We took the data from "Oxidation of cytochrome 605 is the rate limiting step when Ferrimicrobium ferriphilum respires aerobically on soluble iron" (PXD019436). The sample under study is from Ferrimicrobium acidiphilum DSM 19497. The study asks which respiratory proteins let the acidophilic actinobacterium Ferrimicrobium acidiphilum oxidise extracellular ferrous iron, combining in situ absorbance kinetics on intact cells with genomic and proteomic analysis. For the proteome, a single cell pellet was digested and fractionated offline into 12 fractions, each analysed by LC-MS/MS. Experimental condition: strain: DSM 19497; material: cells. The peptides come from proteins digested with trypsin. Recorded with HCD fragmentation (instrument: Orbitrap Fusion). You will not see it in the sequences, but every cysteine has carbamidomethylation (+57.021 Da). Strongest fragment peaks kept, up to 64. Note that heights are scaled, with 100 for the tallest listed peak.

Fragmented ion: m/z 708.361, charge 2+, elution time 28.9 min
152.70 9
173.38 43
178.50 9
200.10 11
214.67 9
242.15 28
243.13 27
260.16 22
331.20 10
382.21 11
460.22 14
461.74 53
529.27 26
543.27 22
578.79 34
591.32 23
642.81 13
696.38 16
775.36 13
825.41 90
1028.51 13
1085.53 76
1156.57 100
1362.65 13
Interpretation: AGGPVKGEEPYAQL
Certainty: high, 99%
Modified residues: none
Elemental formula: C63H98N16O21
Bonds covered: 7 of 13
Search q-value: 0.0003
Protein match: Glucose-6-phosphate 1-dehydrogenase (zwf1, A0A0D8FXE6)
Specificity: one end was not made by the enzyme
Residues the ladder does not order: A1-V5, K6-E8
Peak assignments: internal AQ 200.10, y2-H2O 242.15, y2-NH3 243.13, y2 260.16, y3 331.20, b5 382.21, internal PYAQ 460.22, b10^2 461.74, b11^2 543.27, b12^2 578.79, y5 591.32, b13^2 642.81, b8 696.38, b9 825.41, b11 1085.53, b12 1156.57